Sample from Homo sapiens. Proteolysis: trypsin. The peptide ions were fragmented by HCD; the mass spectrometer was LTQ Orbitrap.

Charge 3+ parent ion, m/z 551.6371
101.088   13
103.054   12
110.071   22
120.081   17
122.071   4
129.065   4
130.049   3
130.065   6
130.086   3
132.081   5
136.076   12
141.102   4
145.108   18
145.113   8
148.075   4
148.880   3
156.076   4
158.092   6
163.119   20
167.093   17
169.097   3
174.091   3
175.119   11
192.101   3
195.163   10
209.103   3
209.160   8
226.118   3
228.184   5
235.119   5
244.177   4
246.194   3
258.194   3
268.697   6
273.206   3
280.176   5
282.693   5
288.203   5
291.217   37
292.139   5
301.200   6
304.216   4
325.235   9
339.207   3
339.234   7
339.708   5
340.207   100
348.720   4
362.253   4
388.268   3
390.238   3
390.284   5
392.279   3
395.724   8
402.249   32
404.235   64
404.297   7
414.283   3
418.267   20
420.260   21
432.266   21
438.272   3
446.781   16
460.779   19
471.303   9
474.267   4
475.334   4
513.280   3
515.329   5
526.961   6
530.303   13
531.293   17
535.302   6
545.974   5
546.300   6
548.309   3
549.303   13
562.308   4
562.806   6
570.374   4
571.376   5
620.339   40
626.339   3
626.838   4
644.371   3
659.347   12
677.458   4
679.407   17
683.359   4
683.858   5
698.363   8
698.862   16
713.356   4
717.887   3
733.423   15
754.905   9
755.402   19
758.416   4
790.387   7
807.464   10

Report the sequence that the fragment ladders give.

The 3+ precursor ion, m/z 551.6371, has neutral mass 1651.889 Da.

y ions read from the C-terminal end; the starting point is water plus a proton (19.018):
y1 175.119: +156.101 = R
y2 288.203: +113.084 = L/I
y3 402.249: +114.046 = N
y4 530.303: +128.054 = Q
y5 659.347: +129.044 = E
y6 790.387: +131.040 = M
Delta mass, final y ion to intact peptide (MH+): 862.51 = a gap (residues unknown)

b ladder, starting at 1.007 for a proton, read from the N-terminus:
b1 258.194: +257.187 = L/I with the terminal +144.10
b3 677.458: +419.264 = a mass that would fit F + K(+144.10)

b 677.458 plus y 790.387 differs from the neutral mass plus two protons by 186.06 = E(+57.02)

Partial sequence: (+144.10)-L<gap 419.264>E(+57.02)MEQNLR. Leu and Ile weigh the same, so both are written L.

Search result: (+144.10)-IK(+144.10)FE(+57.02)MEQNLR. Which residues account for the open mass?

K(+144.10)F accounts for the 419.264 gap (calc. 419.265).
The whole peptide comes to 1651.896 Da, against 1651.889 measured.

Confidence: 90%
Assignments: 175.12 [y_1] | 288.20 [y_2] | 402.25 [y_3] | 530.30 [y_4] | 659.35 [y_5] | 790.39 [y_6] | 698.36 [y_9²⁺] | 258.19 [b_1] | 677.46 [b_3] | 339.23 [b_3²⁺] | 432.27 [b_4²⁺] | 562.31 [b_6²⁺] | 626.34 [b_7²⁺] | 683.36 [b_8²⁺] | 158.09 [y_1-NH3] | 513.28 [y_4-NH3] | 120.08 [imm(F)] | 145.11 [cleaved tag] | 626.84 [b_7²⁺+i] | 683.86 [b_8²⁺+i]